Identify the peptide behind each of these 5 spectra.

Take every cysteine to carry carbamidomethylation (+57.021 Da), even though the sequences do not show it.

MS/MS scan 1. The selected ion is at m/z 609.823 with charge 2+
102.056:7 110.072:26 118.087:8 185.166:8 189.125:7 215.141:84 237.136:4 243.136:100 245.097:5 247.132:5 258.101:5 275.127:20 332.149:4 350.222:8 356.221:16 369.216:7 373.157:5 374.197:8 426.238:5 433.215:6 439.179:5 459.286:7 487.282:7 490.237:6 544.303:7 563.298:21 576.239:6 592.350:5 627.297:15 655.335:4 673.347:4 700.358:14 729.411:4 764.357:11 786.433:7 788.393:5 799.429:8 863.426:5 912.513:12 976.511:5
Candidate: LELVHHGPM(+15.99)AV [99%]
Bond coverage: 8 of 10
Source protein: Dipeptidyl peptidase 1 (CTSC, P53634)
Location: 362-372
Measured neutral mass: 1217.631 Da
Identified fragments:
118.087	y1 +V
189.125	y2 +A
433.215	y4 +PM(+15.99)
490.237	y5 +G
627.297	y6 +H
764.357	y7 +H
863.426	y8 +V
976.511	y9 +L
243.136	b2 +LE
356.221	b3 +L
592.350	b5 +VH
729.411	b6 +H
786.433	b7 +G
369.216	y4-64
426.238	y5-64
563.298	y6-64
700.358	y7-64
799.429	y8-64
912.513	y9-64
215.141	a2
237.136	internal VH
245.097	internal PM(+15.99)
247.132	internal HH-28
275.127	internal HH
332.149	internal HHG
350.222	internal LVH
373.157	internal GPM(+15.99)A
374.197	internal VHH
439.179	internal HGPM(+15.99)
487.282	internal LVHH
102.056	imm. E
110.072	imm. H

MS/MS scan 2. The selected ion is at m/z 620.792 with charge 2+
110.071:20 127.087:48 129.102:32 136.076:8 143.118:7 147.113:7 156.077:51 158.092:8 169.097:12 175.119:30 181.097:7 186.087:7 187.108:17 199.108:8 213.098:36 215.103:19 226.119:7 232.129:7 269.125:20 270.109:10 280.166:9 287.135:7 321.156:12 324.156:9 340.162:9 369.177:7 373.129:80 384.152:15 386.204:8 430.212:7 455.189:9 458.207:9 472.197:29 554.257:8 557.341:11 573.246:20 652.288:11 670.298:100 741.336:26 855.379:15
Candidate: (+43.01)-VDKNAPTVCGH [90%] / VDK(+43.01)NAPTVCGH [5%]
The fragments leave the site open.
Bond coverage: 8 of 10
Source protein: Coronin-1A (CORO1A, P31146)
Location: 70-80
Measured neutral mass: 1239.569 Da
Identified fragments (first sequence):
156.077	y1 +H
213.098	y2 +G
373.129	y3 +C
472.197	y4 +V
573.246	y5 +T
670.298	y6 +P
741.336	y7 +A
855.379	y8 +N
386.204	b3 +(+43.01)-VDK
652.288	y6-18
369.177	b3-17
554.257	b5-17
158.092	internal NA-28
169.097	internal AP
181.097	internal PT-18
186.087	internal NA
199.108	internal PT
458.207	internal PTVC
110.071	imm. H

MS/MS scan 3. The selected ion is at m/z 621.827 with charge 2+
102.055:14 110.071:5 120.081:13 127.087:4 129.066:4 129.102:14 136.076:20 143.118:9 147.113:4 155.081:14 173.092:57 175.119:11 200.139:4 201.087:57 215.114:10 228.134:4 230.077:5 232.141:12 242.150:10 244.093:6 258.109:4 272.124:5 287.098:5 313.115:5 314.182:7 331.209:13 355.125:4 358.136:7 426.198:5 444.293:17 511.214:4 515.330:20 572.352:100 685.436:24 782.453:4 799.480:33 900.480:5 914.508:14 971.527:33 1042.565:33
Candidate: AEAGDNLGALVRG [99%]
Bond coverage: 10 of 12
Source protein: Elongation factor Tu, mitochondrial (TUFM, P49411)
Location: 319-331
Measured neutral mass: 1241.639 Da
Identified fragments:
232.141	y2 +RG
331.209	y3 +V
444.293	y4 +L
515.330	y5 +A
572.352	y6 +G
685.436	y7 +L
799.480	y8 +N
914.508	y9 +D
971.527	y10 +G
1042.565	y11 +A
201.087	b2 +AE
272.124	b3 +A
215.114	y2-17
314.182	y3-17
782.453	y8-17
173.092	a2
129.066	internal AG
200.139	internal NL-28
228.134	internal NL
230.077	internal DN
242.150	internal LGA
244.093	internal AGD
258.109	internal EAG
287.098	internal GDN
358.136	internal AGDN
102.055	imm. E

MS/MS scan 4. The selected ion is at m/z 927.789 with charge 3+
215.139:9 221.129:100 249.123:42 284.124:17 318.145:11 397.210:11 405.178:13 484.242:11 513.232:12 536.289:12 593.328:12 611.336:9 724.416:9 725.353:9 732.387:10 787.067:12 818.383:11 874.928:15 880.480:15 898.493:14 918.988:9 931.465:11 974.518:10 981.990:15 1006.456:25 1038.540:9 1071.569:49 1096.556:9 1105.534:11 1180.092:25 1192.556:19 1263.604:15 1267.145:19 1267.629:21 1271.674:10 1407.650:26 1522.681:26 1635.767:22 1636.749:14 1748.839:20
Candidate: TFSSPADITILLDGSASVGSHNFDTTK [99%]
Bond coverage: 15 of 26
Source protein: Collagen alpha-1(VI) chain (COL6A1, P12109)
Location: 823-849
Measured neutral mass: 2780.345 Da
Identified fragments:
725.353	y6
1006.456	y9 +GSH
1105.534	y10 +V
1192.556	y11 +S
1263.604	y12 +A
1407.650	y14 +GS
1522.681	y15 +D
1635.767	y16 +L
818.383	y16^2+
1748.839	y17 +L
874.928	y17^2+
931.465	y18^2+ +I
981.990	y19^2+ +T
1038.540	y20^2+ +I
1180.092	y23^2+ +PAD
1267.145	y25^2+ +SS
249.123	b2 +TF
1267.629	b25^2+
318.145	b3-18
405.178	b4-18
221.129	a2
215.139	internal IT
284.124	internal PAD
397.210	internal PADI
611.336	internal PADITI

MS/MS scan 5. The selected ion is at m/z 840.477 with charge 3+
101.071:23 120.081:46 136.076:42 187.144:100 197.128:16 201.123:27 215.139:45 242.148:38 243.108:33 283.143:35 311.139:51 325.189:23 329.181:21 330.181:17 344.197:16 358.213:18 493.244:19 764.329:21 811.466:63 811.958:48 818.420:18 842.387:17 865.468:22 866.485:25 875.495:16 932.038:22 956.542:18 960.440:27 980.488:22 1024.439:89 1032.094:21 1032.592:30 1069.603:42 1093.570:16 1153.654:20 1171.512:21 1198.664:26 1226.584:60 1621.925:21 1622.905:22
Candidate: TINQSLLQPLNVEIDPEIQKVK [90%]
Bond coverage: 8 of 21
Source protein: Keratin, type II cytoskeletal 1 (KRT1, P04264)
Location: 156-177
Measured neutral mass: 2518.409 Da
Identified fragments:
956.542	y8
1198.664	y10 +EI
1621.925	y14
811.466	y14^2+
875.495	y15^2+ +Q
932.038	y16^2+ +L
1032.094	y18^2+ +SL
215.139	b2 +TI
329.181	b3 +N
866.485	y15-18^2+
197.128	b2-18
187.144	a2
325.189	internal PLN
101.071	imm. Q
1032.592	y18^2+ M+1

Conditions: Sample source (organism): Homo sapiens. Acquired with HCD fragmentation.